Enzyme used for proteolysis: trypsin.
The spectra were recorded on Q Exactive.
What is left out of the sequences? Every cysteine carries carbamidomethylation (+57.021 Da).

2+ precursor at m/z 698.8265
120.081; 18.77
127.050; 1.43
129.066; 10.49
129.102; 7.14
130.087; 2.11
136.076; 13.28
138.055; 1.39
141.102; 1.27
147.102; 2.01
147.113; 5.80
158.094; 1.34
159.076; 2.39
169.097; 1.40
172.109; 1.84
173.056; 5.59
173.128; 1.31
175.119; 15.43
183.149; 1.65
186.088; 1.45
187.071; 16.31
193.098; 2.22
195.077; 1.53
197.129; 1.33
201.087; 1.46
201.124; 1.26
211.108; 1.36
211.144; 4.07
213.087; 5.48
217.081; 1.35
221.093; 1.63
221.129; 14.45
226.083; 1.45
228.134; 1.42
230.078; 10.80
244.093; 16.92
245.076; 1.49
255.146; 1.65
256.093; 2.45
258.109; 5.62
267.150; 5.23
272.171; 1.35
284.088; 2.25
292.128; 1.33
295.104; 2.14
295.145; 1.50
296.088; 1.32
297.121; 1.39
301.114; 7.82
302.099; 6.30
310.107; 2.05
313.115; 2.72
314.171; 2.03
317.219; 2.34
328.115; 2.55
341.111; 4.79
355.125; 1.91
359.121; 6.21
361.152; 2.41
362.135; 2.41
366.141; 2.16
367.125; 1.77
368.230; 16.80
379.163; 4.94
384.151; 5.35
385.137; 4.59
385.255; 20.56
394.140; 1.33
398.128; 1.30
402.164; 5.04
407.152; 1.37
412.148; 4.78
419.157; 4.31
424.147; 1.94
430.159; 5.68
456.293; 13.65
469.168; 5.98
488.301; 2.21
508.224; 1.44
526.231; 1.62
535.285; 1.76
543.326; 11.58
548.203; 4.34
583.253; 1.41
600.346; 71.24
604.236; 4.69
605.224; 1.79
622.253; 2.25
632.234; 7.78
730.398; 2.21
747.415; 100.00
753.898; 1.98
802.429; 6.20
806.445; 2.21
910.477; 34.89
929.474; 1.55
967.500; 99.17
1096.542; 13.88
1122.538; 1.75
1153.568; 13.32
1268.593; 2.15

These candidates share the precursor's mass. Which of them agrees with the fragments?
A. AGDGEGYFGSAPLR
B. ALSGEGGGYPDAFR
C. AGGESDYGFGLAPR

Option A: AGDGEGYFGSAPLR. b and y ions that find a matching peak: 15 for A, 1 for B and 7 for C.

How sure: almost certain
What each peak is: 175.119 is y1 | 385.255 is y3 | 456.293 is y4 | 543.326 is y5 | 600.346 is y6 | 747.415 is y7 | 910.477 is y8 | 967.500 is y9 | 1096.542 is y10 | 1153.568 is y11 | 1268.593 is y12 | 129.066 is b2 | 244.093 is b3 | 301.114 is b4 | 430.159 is b5 | 158.094 is y1-NH3 | 368.230 is y3-NH3 | 226.083 is b3-H2O | 412.148 is b5-H2O | 469.168 is b6-H2O | 632.234 is b7-H2O | 402.164 is a5 | 141.102 is internal-AP-CO | 159.076 is internal-SA | 169.097 is internal-AP | 173.056 is internal-GD | 183.149 is internal-PL-CO | 187.071 is internal-GE | 193.098 is internal-GY-CO | 211.144 is internal-PL | 221.093 is internal-GY | 230.078 is internal-GDG | 284.088 is internal-DGE-H2O | 292.128 is internal-FGS | 302.099 is internal-DGE | 359.121 is internal-GDGE | 120.081 is Imm-F | 136.076 is Imm-Y